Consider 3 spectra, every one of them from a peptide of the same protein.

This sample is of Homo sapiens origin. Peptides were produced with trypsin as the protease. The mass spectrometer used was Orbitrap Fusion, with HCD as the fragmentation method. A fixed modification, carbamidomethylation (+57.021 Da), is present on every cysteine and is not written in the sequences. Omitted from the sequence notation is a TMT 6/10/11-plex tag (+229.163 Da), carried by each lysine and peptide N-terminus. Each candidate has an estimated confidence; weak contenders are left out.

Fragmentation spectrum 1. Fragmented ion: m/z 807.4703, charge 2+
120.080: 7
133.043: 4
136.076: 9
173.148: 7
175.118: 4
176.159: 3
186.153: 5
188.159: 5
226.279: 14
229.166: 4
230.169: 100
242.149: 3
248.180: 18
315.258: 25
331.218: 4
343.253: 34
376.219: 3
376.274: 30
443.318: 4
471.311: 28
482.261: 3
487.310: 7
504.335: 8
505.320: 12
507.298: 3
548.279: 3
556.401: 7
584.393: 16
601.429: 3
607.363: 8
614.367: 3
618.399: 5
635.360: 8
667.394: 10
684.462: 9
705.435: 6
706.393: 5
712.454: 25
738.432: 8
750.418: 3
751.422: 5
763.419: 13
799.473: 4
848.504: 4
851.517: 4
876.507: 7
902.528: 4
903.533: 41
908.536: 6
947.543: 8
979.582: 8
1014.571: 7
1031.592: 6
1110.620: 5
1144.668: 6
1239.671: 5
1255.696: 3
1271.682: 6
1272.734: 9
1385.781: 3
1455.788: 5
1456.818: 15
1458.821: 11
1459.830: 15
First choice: LYEAGLAYQK [0.99]
Fragment ions: imm(Y) at 136.076 | whole tag at 230.169 | int(AGL) at 242.149 | a1 at 315.258 | b1 at 343.253 | y1 at 376.274 | y2-NH3 at 487.310 | y2 at 504.335 | a3 at 607.363 | b3 at 635.360 | y3 at 667.394 | b4 at 706.393 | y4 at 738.432 | b5 at 763.419 | a6 at 848.504 | y5 at 851.517 | b6 at 876.507 | y6 at 908.536 | b7 at 947.543 | y7 at 979.582 | b8 at 1110.620 | y9 at 1271.682

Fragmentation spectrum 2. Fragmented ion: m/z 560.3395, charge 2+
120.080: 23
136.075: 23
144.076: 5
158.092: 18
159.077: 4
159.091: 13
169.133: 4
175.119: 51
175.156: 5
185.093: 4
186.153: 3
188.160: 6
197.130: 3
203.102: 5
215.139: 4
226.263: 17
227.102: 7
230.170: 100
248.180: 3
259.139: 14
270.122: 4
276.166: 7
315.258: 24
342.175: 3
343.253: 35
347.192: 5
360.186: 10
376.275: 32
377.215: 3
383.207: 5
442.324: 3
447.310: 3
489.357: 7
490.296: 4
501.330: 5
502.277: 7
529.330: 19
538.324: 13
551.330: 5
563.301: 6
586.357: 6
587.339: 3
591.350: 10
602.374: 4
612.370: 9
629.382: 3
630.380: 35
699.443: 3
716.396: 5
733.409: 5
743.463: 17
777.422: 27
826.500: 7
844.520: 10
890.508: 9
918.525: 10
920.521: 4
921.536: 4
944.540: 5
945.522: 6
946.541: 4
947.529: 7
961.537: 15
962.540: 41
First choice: LWTLTTR [0.99]
Fragment ions: y1-NH3 at 158.092 | imm(W) at 159.091 | y1 at 175.119 | int(TT-H2O) at 185.093 | int(TL-H2O) at 197.130 | int(TT) at 203.102 | int(TL) at 215.139 | whole tag at 230.170 | y2-NH3 at 259.139 | y2 at 276.166 | a1 at 315.258 | b1 at 343.253 | y3-NH3 at 360.186 | y3 at 377.215 | y4 at 490.296 | a2 at 501.330 | b2 at 529.330 | prec-H2O++ at 551.330 | y5 at 591.350 | b3-H2O at 612.370 | b3 at 630.380 | b4 at 743.463 | y6 at 777.422 | b5-H2O at 826.500 | b5 at 844.520

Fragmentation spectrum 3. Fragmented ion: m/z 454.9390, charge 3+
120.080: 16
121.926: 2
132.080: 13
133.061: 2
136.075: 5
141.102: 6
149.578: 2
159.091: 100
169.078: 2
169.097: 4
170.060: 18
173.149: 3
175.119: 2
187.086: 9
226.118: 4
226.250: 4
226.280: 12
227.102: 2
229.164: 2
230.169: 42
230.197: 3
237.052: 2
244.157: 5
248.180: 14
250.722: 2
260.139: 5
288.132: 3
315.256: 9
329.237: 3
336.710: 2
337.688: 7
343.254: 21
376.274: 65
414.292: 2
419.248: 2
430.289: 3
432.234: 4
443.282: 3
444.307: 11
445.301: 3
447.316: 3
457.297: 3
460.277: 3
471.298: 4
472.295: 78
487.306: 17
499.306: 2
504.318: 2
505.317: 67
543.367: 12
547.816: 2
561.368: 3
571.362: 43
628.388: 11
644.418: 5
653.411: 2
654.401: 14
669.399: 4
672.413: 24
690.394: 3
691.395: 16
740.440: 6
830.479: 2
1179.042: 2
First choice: LEVTWEK [0.98]
Fragment ions: imm(W) at 159.091 | whole tag at 230.169 | y2-H2O++ at 244.157 | int(TW-CO) at 260.139 | int(TW) at 288.132 | a1 at 315.256 | y3-NH3++ at 337.688 | b1 at 343.254 | y1 at 376.274 | b2 at 472.295 | y2-H2O at 487.306 | y2 at 505.317 | a3 at 543.367 | b3 at 571.362 | a4 at 644.418 | b4-H2O at 654.401 | b4 at 672.413 | y3 at 691.395

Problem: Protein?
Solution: Leucine--tRNA ligase, mitochondrial (LARS2, Q15031).

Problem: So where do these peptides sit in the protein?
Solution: LYEAGLAYQK (192-201), LEVTWEK (633-639), LWTLTTR (695-701).

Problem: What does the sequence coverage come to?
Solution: The protein has 903 residues and they cover 24 of them (3%).